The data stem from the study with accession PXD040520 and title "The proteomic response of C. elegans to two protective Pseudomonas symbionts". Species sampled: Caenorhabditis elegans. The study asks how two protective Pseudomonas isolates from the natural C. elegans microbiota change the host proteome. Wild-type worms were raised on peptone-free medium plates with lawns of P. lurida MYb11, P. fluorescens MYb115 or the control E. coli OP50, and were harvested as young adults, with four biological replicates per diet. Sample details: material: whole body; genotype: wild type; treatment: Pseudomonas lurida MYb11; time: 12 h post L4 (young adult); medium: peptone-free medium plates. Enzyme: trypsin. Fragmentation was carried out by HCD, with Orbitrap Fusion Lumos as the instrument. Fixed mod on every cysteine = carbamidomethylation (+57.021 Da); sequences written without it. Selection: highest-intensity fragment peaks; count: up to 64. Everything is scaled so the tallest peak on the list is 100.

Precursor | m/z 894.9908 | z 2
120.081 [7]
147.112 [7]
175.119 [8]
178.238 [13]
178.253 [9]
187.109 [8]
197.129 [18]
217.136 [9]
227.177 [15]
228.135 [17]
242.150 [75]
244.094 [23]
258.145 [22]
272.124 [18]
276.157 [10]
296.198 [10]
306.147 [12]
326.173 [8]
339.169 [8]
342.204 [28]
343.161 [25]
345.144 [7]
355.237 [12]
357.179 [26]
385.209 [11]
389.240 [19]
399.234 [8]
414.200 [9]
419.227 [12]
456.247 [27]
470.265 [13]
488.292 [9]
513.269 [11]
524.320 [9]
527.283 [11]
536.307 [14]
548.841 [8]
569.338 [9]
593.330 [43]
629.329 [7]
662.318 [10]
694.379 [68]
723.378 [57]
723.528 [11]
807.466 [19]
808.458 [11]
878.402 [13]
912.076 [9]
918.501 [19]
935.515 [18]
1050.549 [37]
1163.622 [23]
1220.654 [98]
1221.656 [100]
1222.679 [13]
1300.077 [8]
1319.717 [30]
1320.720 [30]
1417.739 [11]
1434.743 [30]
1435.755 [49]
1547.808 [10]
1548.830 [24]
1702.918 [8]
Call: GAILDVGLDQITGFIEK
Probability correct: 0.99
Modified residues: none
Molecular formula: C81H133N19O26
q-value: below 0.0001
Source protein: rRNA biogenesis protein RRP5 (let-716, Q18038)
Species: Caenorhabditis elegans
Precursor neutral mass: 1787.967 Da
Residues the ladder does not order: G1-I3
Ion assignments: [(1221.656, "y11 M+1"), (1220.654, "y11"), (242.150, "b3"), (694.379, "y6"), (1435.755, "y13 M+1"), (593.330, "y5"), (1050.549, "y9"), (1320.720, "y12 M+1"), (1434.743, "y13"), (1319.717, "y12"), (342.204, "int(ILD)"), (357.179, "int(LDQ)"), (244.094, "int(DQ)"), (1163.622, "y10"), (258.145, "y2-H2O"), (807.466, "y7"), (389.240, "y3"), (918.501, "y8-NH3"), (272.124, "int(DVG)"), (935.515, "y8"), (227.177, "int(IL)"), (536.307, "y4"), (470.265, "b5"), (355.237, "b4"), (306.147, "int(TGF)"), (419.227, "int(ITGF)"), (385.209, "int(LDVG)"), (1417.739, "y13-NH3"), (276.157, "y2"), (1547.808, "y14"), (414.200, "int(GLDQ)"), (569.338, "b6"), (120.081, "immonium F"), (147.112, "y1")]